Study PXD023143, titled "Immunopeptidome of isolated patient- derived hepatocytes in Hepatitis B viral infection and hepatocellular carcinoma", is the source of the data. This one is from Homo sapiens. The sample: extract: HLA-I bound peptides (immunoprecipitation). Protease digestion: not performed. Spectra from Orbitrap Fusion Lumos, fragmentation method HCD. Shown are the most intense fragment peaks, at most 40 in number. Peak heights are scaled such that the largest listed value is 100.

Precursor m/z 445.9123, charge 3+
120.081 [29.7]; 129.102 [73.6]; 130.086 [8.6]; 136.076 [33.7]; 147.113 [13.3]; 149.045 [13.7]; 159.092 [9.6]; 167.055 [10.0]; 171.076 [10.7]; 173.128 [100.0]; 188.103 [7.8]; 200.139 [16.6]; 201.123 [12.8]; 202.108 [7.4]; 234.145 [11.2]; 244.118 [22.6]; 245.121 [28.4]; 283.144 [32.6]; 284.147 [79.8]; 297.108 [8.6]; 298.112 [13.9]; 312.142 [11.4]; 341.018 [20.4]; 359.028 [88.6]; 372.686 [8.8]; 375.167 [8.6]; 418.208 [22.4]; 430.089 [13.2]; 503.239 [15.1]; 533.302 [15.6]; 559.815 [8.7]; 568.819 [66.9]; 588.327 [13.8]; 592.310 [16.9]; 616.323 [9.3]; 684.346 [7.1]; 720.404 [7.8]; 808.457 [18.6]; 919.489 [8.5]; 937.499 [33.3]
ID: RTMNIKSATWK (90%)
Modified residues: none; Formula: C58H98N18O16S; Explained intensity: 18%; Backbone bonds with an ion: 4 of 10; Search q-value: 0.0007; From protein: Hypoxia-inducible factor 1-alpha (HIF1A, Q16665); Organism: Homo sapiens
Peak assignments:
* 129.102 = y1-H2O
* 130.086 = y1-NH3
* 147.113 = y1
* 159.092 = imm(W)
* 503.239 = b4
* 588.327 = a5
* 592.310 = y5
* 616.323 = b5
* 720.404 = y6